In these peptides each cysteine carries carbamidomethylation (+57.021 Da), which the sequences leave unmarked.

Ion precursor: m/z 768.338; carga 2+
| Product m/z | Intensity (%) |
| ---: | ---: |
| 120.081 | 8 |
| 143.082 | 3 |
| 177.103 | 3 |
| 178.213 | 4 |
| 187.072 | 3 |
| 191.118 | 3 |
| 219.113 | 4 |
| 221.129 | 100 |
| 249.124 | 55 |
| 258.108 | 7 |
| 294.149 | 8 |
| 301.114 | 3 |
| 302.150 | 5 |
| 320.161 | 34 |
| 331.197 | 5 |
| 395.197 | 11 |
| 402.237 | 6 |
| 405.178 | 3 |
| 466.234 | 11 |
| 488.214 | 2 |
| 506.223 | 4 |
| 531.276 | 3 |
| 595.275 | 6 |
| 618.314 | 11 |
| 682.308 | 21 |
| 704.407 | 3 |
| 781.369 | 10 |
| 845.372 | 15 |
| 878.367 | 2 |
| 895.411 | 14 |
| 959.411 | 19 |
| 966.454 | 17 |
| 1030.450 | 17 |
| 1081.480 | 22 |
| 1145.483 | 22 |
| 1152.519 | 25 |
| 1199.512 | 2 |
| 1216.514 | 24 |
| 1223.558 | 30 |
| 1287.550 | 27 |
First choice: TFAADANYSEATM(ox)K
Assignment confidence: 99%
Molecular formula: C65H98N16O25S | Matched intensity: 97% | Protein match: non-specific serine/threonine protein kinase (LOC113500953, A0A7E5WAL1) | Residues: 359-372 | Protein's organism: Trichoplusia ni | Order not fixed by the main ion series: T1-F2, M13-K14
Fragment ions: 120.081 (imm(F)), 143.082 (internal-AA), 187.072 (internal-AD), 191.118 (internal-FA-CO), 219.113 (internal-FA), 221.129 (a2), 249.124 (b2), 258.108 (internal-AAD), 294.149 (y2), 301.114 (internal-DAN), 302.150 (b3-H2O), 320.161 (b3), 331.197 (y3-CH4SO), 395.197 (y3), 402.237 (y4-CH4SO), 405.178 (internal-FAAD), 466.234 (y4), 488.214 (b5-H2O), 506.223 (b5), 531.276 (y5-CH4SO), 595.275 (y5), 618.314 (y6-CH4SO), 682.308 (y6), 781.369 (y7-CH4SO), 845.372 (y7), 895.411 (y8-CH4SO), 959.411 (y8), 966.454 (y9-CH4SO), 1030.450 (y9), 1081.480 (y10-CH4SO), 1145.483 (y10), 1152.519 (y11-CH4SO), 1216.514 (y11), 1223.558 (y12-CH4SO), 1287.550 (y12)

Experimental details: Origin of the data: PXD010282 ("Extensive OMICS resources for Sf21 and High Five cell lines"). Species listed for the study: Spodoptera frugiperda and Trichoplusia ni. Sample conditions: strain: High Five; material: cells; extract: tryptic peptides, high pH reversed-phase prefractionated; method: MaxQuant Andromeda peak list, HCD FTMS. Digestion was done with trypsin. These are deconvoluted peaks, so an ion of higher charge, the precursor included, can appear at its 1+ m/z.